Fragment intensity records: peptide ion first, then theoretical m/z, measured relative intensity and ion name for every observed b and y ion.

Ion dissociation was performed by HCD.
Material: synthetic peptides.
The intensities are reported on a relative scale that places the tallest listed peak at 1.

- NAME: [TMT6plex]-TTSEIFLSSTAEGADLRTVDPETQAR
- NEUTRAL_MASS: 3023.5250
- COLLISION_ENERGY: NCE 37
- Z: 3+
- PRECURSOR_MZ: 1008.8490
1. 701.358,1.00 (y6)
2. 643.347,0.35 (y11++)
3. 1162.595,0.24 (b20++)
4. 648.340,0.16 (b4)
5. 761.424,0.13 (b5)
6. 908.493,0.12 (b6)
7. 175.119,0.11 (y1)
8. 475.262,0.11 (y4)
9. 331.218,0.07 (b1)
10. 1021.577,0.07 (b7)
11. 764.889,0.06 (y14++)
12. 432.266,0.04 (b2)
13. 519.298,0.04 (b3)
14. 1002.485,0.04 (y19++)
15. 1016.501,0.04 (y9)
16. 816.385,0.02 (y7)
17. 829.411,0.02 (y15++)
18. 915.453,0.02 (y8)
19. 1005.023,0.02 (b17++)
20. 1132.561,0.02 (y21++)
21. 246.156,0.01 (y2)
22. 374.215,0.01 (y3)
23. 1108.609,0.01 (b8)
24. 1189.103,0.01 (y22++)
25. 1275.642,0.01 (b22++)
26. 1285.686,0.01 (y11)
27. 1739.854,0.01 (b15)

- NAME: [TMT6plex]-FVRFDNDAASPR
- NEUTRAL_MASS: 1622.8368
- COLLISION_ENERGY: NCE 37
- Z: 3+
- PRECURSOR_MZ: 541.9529
1. 562.290,1.00 (b7++)
2. 501.278,0.92 (y5)
3. 447.755,0.77 (b5++)
4. 730.348,0.52 (y7)
5. 597.809,0.38 (b8++)
6. 633.327,0.35 (b9++)
7. 430.241,0.34 (y4)
8. 676.843,0.29 (b10++)
9. 175.119,0.24 (y1)
10. 377.239,0.21 (b1)
11. 476.307,0.20 (b2)
12. 992.443,0.20 (y9)
13. 272.172,0.17 (y2)
14. 845.375,0.15 (y8)
15. 359.204,0.14 (y3)
16. 316.708,0.13 (b3++)
17. 725.370,0.12 (b11++)
18. 504.777,0.07 (b6++)
19. 624.310,0.07 (y11++)
20. 1123.573,0.04 (b7)

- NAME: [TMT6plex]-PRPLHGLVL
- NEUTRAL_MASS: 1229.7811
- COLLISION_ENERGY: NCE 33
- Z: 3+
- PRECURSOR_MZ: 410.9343
1. 444.274,1.00 (b6++)
2. 500.816,0.66 (b7++)
3. 415.764,0.10 (b5++)
4. 132.102,0.09 (y1)
5. 550.351,0.08 (b8++)
6. 231.170,0.04 (y2)
7. 347.234,0.02 (b4++)

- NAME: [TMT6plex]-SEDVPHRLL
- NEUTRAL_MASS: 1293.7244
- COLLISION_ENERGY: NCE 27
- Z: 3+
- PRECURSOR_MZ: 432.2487
1. 561.272,1.00 (b3)
2. 318.203,0.52 (y5++)
3. 635.399,0.42 (y5)
4. 538.346,0.23 (y4)
5. 660.340,0.21 (b4)
6. 446.245,0.11 (b2)
7. 367.737,0.07 (y6++)
8. 269.677,0.06 (y4++)
9. 401.287,0.05 (y3)
10. 132.102,0.02 (y1)
11. 245.186,0.01 (y2)
12. 317.202,0.01 (b1)
13. 425.251,0.01 (y7++)

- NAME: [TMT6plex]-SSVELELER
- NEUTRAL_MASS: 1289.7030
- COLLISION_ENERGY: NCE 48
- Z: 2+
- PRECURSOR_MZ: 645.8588
1. 175.119,1.00 (y1)
2. 632.345,0.98 (b4)
3. 404.234,0.38 (b2)
4. 503.303,0.33 (b3)
5. 745.429,0.27 (b5)
6. 417.246,0.24 (y3)
7. 317.202,0.16 (b1)
8. 874.472,0.16 (b6)
9. 659.372,0.13 (y5)
10. 304.162,0.08 (y2)
11. 546.288,0.05 (y4)
12. 788.415,0.04 (y6)